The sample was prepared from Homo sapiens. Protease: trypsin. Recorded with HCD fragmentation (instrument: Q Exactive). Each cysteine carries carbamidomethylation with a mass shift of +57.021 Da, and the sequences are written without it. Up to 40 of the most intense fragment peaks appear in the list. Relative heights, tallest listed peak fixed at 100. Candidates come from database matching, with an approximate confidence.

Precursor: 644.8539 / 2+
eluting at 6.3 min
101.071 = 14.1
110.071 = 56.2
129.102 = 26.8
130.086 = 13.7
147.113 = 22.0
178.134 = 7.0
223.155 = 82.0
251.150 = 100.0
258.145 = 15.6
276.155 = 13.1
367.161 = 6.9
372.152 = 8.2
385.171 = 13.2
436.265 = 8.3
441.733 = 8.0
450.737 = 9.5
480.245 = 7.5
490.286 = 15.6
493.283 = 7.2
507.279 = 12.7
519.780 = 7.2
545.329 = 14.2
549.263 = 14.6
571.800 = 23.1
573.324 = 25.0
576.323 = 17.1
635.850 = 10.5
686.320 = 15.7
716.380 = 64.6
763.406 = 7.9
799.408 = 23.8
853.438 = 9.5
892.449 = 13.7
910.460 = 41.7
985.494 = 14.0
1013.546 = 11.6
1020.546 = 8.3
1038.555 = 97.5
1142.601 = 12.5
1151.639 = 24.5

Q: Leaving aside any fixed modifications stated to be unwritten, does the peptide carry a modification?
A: No, nothing to report.

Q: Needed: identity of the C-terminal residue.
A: That is lysine (K).

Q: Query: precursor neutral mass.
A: 1287.693 Da, which is the difference m/z − 1.00728 multiplied by 2.

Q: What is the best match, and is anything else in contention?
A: HLAQALEHLEK - 99%

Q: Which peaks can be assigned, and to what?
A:
m/z 101.07: Q immonium
m/z 110.07: H immonium
m/z 129.10: y1-H2O
m/z 130.09: y1-NH3
m/z 147.11: y1
m/z 223.16: a2
m/z 251.15: b2
m/z 258.15: y2-H2O
m/z 276.16: y2
m/z 441.73: b8-H2O 2+
m/z 450.74: b8 2+
m/z 507.28: b9 2+
m/z 519.78: y9 2+
m/z 571.80: b10 2+
m/z 576.32: y10 2+
m/z 635.85: prec-H2O 2+
m/z 763.41: b7
m/z 1013.55: b9
m/z 1020.55: y9-H2O
m/z 1038.56: y9
m/z 1142.60: b10
m/z 1151.64: y10

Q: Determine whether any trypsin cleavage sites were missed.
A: It has none.